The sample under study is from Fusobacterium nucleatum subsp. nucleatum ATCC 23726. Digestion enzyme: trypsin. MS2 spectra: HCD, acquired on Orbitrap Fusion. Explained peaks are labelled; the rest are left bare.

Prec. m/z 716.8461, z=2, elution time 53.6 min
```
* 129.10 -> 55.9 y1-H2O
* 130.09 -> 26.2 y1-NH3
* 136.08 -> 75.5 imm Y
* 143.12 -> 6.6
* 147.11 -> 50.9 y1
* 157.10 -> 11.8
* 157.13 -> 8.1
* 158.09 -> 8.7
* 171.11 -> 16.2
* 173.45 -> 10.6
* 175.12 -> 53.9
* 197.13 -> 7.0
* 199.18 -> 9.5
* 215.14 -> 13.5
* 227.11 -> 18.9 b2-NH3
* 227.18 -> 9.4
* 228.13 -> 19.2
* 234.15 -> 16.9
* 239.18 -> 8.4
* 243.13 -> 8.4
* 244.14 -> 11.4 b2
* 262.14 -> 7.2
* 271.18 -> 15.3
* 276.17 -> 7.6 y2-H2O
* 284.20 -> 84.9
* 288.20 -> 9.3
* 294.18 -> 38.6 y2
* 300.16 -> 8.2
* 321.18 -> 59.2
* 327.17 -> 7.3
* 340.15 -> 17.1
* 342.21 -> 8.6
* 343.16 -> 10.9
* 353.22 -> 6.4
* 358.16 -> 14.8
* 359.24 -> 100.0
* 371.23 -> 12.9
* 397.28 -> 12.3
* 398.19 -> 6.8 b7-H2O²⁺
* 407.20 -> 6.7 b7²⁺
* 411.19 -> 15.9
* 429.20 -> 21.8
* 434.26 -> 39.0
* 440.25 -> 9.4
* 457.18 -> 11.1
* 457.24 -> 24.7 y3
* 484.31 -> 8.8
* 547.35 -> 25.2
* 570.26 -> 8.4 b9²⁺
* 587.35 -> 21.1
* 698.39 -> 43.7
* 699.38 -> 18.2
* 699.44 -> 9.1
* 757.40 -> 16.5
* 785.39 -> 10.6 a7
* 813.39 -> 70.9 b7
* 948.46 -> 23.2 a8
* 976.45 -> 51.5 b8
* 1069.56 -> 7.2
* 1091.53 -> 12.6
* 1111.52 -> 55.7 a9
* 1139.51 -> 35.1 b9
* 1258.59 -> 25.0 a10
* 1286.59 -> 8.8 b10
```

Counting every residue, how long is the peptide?
A total of 11 residues.

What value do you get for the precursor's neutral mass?
The value is 1431.678 Da, the product of (m/z − 1.00728) and 2.

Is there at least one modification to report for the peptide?
No, none to report.

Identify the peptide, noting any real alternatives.
1. SRPQNTEYYFK (prob. 0.99)

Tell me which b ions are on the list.
b2, b7, b8, b9 and b10.

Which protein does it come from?
site-specific DNA-methyltransferase (adenine-specific) (HMPREF0397_1331, D5RDP6), residues 746 to 756.